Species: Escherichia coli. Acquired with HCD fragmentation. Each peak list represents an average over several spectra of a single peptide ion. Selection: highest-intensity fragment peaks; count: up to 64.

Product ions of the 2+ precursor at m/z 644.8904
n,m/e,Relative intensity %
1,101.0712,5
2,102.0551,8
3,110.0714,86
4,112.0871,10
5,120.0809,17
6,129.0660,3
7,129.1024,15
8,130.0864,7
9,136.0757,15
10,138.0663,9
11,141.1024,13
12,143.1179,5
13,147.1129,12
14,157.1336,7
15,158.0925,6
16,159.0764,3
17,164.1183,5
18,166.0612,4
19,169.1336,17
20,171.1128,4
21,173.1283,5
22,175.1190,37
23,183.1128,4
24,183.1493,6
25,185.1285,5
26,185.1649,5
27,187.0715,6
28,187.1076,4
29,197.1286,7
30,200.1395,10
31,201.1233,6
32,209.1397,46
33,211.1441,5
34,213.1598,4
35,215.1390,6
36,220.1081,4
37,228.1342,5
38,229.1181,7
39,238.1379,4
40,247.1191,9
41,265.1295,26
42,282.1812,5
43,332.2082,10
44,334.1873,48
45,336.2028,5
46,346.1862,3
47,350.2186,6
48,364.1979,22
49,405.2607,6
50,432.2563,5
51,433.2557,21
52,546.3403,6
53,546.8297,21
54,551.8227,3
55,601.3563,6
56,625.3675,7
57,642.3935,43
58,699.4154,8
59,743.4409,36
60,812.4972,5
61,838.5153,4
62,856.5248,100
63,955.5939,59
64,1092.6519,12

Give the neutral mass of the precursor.
1287.766 Da = 2 × (m/z − 1.00728).

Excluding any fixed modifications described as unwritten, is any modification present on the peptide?
No, none to report.

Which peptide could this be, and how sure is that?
{"PVHVLTPIASVR": "99%"}

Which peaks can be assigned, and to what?
immonium H 110.0714 | immonium R-NH3 112.0871 | int IA-CO 157.1336 | y1-NH3 158.0925 | int AS 159.0764 | a2 169.1336 | y1 175.1190 | int PI-CO 183.1493 | int IA 185.1285 | int VL-CO 185.1649 | int SV 187.1076 | b2 197.1286 | int PI 211.1441 | int VL 213.1598 | int LT 215.1390 | int PIA 282.1812 | b3 334.1873 | int VHV 336.2028 | int HVL 350.2186 | a4 405.2607 | y4 432.2563 | b4 433.2557 | b5 546.3403 | y10 2+ 546.8297 | y6-NH3 625.3675 | y6 642.3935 | y7 743.4409 | y8-H2O 838.5153 | y8 856.5248 | y9 955.5939 | y10 1092.6519